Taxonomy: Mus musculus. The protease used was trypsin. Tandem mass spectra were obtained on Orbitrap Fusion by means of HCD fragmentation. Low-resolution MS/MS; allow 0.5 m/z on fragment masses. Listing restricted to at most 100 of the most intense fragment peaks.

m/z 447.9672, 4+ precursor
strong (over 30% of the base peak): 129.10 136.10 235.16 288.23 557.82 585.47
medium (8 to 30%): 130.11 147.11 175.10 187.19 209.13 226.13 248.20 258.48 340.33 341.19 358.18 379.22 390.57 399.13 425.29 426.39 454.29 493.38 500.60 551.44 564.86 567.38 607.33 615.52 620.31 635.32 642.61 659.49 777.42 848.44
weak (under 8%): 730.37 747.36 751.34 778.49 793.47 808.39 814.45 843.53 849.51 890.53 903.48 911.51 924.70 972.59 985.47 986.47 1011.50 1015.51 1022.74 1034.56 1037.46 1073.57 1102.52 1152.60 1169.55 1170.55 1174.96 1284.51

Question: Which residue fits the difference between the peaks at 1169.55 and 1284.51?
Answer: It works out to 114.96, which fits aspartate (D) (residue mass 115.03).

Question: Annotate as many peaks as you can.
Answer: 147.11: y1 +K | 248.20: y2 +T | 379.22: y3 +M | 777.42: y6 +FNH | 848.44: y7 +A | 985.47: y8 +H | 493.38: y8^2 | 358.18: y9^3 +S | 1169.55: y10 +P | 585.47: y10^2 | 390.57: y10^3 | 1284.51: y11 +D | 642.61: y11^2 | 620.31: b5 | 129.10: y1-H2O | 235.16: a2 | 136.10: Imm-Y | 778.49: y6 isotope | 849.51: y7 isotope | 1170.55: y10 isotope

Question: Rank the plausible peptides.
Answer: VYNKDPSHAFNHMTK [99%]

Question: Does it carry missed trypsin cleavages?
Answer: 1 found, after K4.

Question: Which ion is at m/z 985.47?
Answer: m/z 985.47 is assigned as y8, that is, the last 8 residues (HAFNHMTK), charge 1+.

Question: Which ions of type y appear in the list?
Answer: y1, y2, y3, y6, y7, y8, y9, y10 and y11.

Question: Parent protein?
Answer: Sickle tail protein (Skt, A2AQ25), residues 261 to 275 (other genes whose proteins hold it: 1).